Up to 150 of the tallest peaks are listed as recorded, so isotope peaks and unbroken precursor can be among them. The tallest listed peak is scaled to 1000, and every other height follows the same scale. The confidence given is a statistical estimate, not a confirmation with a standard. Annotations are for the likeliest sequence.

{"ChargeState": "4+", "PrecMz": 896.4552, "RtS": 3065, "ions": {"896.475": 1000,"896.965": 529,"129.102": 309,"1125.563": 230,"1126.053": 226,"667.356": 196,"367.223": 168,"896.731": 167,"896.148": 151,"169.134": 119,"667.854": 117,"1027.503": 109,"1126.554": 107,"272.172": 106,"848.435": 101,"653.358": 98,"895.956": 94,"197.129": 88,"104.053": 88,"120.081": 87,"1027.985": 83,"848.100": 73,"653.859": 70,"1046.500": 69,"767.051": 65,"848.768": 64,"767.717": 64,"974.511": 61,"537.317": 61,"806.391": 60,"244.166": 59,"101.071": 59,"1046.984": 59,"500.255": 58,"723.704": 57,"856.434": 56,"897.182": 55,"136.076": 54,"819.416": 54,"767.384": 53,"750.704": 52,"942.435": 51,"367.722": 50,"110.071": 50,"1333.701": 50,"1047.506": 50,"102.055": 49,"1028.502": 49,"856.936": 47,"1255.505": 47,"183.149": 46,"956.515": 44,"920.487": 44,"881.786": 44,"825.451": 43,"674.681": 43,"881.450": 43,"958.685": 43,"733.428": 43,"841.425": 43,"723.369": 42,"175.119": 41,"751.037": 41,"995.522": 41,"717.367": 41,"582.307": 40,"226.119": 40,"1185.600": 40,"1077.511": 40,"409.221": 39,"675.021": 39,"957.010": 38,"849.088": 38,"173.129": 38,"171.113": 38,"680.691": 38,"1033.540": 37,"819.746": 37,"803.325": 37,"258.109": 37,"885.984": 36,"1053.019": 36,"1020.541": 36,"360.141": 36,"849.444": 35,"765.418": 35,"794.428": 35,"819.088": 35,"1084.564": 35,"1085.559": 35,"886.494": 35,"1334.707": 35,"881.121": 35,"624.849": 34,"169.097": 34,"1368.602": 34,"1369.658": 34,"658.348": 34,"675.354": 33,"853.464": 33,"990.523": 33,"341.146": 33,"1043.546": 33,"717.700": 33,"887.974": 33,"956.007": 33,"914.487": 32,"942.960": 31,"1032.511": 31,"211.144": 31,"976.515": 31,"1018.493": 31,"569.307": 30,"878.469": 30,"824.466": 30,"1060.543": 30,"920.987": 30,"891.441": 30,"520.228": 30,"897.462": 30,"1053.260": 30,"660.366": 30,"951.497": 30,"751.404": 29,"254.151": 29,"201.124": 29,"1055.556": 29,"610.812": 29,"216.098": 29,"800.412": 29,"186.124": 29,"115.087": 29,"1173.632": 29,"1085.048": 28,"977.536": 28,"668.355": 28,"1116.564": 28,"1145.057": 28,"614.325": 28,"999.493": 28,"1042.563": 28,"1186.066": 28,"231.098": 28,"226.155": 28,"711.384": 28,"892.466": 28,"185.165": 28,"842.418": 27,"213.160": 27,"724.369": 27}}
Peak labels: 175.12 y1 +R; 500.26 y5; 1255.51 y11; 1368.60 y12 +I; 942.44 y17 2+; 1027.50 y19 2+ +GI; 1125.56 y21 2+ +PV; 750.70 y21 3+; 856.43 y24 3+ +FGL; 520.23 b4; 806.39 b7 +ASK; 582.31 b10 2+ +PLF; 610.81 b11 2+ +G; 1333.70 b12 +L; 667.36 b12 2+; 765.42 b14 2+ +PV; 885.98 b17 2+ +GIA; 951.50 b18 2+ +M; 1018.49 y19-H2O 2+; 1116.56 y21-H2O 2+; 999.49 b9-NH3; 658.35 b12-H2O 2+; 1042.56 b20-H2O 2+; 254.15 internal PVG; 101.07 Imm-Q; 102.06 Imm-E; 104.05 Imm-M; 110.07 Imm-H; 120.08 Imm-F; 667.85 b12 2+ isotope; 668.36 b12 2+ 2nd isotope; 751.04 y21 3+ isotope; 886.49 b17 2+ isotope; 1334.71 b12 isotope
Rank 1: [Gln->pyro-Glu]-QRHDASKPLFGLPVGIAMLSLIEQDHMDGGPNR [fairly confident, 90%]
Calculated mass: 3581.7871 Da; Explained intensity: 21%; Bonds covered: 14 of 32; From protein: GreA/GreB family elongation factor (Amuc_0531, B2UNZ9); Location: 350-382; Precursor neutral mass: 3581.792 Da; Order not shown by the fragments: Q1-D4, A5-K7, P8-L9, P13-V14, G15-I16, L19-L21, E23-D28, G29-N32

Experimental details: Sampled organism(s): Akkermansia muciniphila ATCC BAA-835. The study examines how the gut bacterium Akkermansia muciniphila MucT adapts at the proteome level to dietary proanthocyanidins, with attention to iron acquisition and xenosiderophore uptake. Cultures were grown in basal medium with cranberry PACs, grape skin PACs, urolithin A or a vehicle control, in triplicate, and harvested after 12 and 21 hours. Conditions of this sample: strain: MucT (ATCC BAA-835); material: cells; medium: basal medium; treatment: vehicle control; time: 12 h. The peptides result from digestion with trypsin. Fragmentation was carried out by HCD, with Orbitrap Exploris 480 as the instrument.